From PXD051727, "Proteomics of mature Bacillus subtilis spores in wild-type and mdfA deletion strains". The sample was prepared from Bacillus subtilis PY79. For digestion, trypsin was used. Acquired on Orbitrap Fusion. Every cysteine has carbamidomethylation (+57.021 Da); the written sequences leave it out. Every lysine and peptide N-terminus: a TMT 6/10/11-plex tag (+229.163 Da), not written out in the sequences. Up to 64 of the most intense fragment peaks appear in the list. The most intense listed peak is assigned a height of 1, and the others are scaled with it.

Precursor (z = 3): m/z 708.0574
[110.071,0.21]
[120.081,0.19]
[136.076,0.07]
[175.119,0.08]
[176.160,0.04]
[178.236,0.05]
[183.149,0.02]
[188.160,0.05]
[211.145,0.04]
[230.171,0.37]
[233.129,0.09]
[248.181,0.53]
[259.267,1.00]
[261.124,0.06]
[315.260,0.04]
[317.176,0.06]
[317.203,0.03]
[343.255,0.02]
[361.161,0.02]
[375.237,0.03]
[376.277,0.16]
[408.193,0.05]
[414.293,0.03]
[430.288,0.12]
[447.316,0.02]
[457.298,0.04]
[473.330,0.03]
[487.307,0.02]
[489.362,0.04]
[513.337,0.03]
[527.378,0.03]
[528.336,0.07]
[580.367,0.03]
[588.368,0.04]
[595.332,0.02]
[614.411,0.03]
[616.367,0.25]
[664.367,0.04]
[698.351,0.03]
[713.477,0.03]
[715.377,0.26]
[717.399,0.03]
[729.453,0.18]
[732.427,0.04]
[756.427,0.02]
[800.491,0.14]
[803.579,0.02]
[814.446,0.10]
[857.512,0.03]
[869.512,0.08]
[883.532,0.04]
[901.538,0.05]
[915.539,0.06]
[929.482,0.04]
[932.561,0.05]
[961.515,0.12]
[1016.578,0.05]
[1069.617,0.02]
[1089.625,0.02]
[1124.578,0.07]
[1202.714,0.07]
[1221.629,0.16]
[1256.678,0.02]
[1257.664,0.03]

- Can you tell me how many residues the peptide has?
  Residue count: 16.

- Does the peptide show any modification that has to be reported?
  No, none.

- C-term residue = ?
  Arginine, i.e. R.

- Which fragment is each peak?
  175.12 -> y1 +R | 375.24 -> y3 +SI | 715.38 -> y6 +PNE | 814.45 -> y7 +V | 961.52 -> y8 +F | 1124.58 -> y9 +Y | 1221.63 -> y10 +P | 317.20 -> b1 +S | 430.29 -> b2 +I | 616.37 -> b3 +W | 729.45 -> b4 +I | 800.49 -> b5 +A | 901.54 -> b6 +T | 698.35 -> y6-NH3 | 883.53 -> b6-H2O | 588.37 -> a3 | 408.19 -> internal PYF | 120.08 -> imm F | 136.08 -> imm Y | 230.17 -> cleaved tag

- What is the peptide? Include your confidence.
  SIWIATPYFVPNESIR - 0.99